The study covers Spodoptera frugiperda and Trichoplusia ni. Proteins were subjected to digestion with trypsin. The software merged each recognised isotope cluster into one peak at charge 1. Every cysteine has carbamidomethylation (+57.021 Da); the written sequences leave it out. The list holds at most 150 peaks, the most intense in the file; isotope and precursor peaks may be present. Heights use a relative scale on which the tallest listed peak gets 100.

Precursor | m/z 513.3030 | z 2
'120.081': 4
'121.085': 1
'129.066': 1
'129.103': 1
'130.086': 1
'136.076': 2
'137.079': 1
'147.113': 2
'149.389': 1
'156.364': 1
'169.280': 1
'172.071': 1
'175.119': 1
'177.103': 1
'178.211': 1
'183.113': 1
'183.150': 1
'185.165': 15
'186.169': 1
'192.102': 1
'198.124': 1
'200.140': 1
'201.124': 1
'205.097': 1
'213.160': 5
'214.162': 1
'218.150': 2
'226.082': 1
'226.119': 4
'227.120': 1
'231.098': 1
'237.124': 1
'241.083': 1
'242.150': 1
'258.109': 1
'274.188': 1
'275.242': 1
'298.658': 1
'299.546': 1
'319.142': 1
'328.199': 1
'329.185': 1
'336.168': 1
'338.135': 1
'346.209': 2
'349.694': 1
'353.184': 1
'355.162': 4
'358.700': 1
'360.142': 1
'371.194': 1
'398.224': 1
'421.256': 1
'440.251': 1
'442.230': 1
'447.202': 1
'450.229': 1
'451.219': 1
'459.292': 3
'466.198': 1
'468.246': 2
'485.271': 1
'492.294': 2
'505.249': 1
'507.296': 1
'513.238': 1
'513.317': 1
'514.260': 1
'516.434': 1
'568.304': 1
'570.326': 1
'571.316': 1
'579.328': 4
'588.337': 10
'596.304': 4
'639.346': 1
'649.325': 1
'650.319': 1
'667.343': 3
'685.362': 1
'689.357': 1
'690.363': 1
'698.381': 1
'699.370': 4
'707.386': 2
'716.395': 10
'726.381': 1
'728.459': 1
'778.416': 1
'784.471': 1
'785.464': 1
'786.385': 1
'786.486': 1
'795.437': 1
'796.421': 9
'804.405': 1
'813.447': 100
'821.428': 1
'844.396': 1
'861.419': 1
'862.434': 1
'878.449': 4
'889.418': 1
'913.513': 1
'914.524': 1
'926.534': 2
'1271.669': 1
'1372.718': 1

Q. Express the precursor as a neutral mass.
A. 1024.591 Da = 2 × (m/z − 1.00728).

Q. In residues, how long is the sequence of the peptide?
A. 9 amino acid residues.

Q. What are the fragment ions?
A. 147.113 = y1; 218.150 = y2; 346.209 = y3; 459.292 = y4; 588.337 = y5; 716.395 = y6; 358.700 = y6^2+; 813.447 = y7; 926.534 = y8; 213.160 = b2; 129.103 = y1-H2O; 130.086 = y1-NH3; 200.140 = y2-H2O; 201.124 = y2-NH3; 328.199 = y3-H2O; 329.185 = y3-NH3; 570.326 = y5-H2O; 698.381 = y6-H2O; 699.370 = y6-NH3; 349.694 = y6-H2O^2+; 795.437 = y7-H2O; 796.421 = y7-NH3; 398.224 = y7-H2O^2+; 185.165 = a2; 198.124 = internal-PQ-CO; 226.119 = internal-PQ; 242.150 = internal-LQ; 258.109 = internal-QE; 353.184 = internal-QEL-H2O; 355.162 = internal-PQE; 371.194 = internal-QEL; 442.230 = internal-ELQA; 468.246 = internal-LPQE; 596.304 = internal-PQELQ; 667.343 = internal-PQELQA; 186.169 = a2 isotope; 214.162 = b2 isotope; 227.120 = internal-PQ isotope

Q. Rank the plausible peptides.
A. VLPQELQAK, high

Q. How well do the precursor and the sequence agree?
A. m/z calculated: 513.3031. Resulting error: -0.2 ppm.

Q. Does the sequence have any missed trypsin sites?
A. Zero missed sites.

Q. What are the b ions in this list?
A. b2.